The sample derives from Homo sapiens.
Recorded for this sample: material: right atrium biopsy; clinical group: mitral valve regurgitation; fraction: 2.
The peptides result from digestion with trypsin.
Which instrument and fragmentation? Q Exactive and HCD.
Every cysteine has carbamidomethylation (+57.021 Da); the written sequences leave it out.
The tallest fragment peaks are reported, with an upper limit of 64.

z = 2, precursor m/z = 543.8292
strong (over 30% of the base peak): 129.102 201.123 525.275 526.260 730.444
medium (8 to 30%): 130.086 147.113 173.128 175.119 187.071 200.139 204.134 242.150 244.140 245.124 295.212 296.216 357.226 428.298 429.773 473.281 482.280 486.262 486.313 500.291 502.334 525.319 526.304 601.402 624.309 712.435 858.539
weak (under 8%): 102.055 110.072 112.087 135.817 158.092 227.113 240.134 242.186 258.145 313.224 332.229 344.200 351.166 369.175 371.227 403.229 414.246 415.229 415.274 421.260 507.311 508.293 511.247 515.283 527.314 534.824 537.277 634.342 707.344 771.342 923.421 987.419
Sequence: DIKEVGLKGK - near certain, 99%
Chemical formula: C48H87N13O15
Monoisotopic mass: 1085.6445 Da
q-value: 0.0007
Protein match: Synemin (SYNM, O15061)
Position in protein: 711-720
Measured neutral mass: 1085.644 Da
Labelled peaks: 102.055 = imm. E, 129.102 = y1-H2O, 130.086 = y1-NH3, 147.113 = y1, 201.123 = a2, 204.134 = y2, 332.229 = y3, 371.227 = internal IKE, 421.260 = y8-NH3²⁺, 429.773 = y8²⁺, 486.313 = y9²⁺, 502.334 = y5, 534.824 = p-H2O²⁺, 601.402 = y6, 712.435 = y7-H2O, 730.444 = y7, 858.539 = y8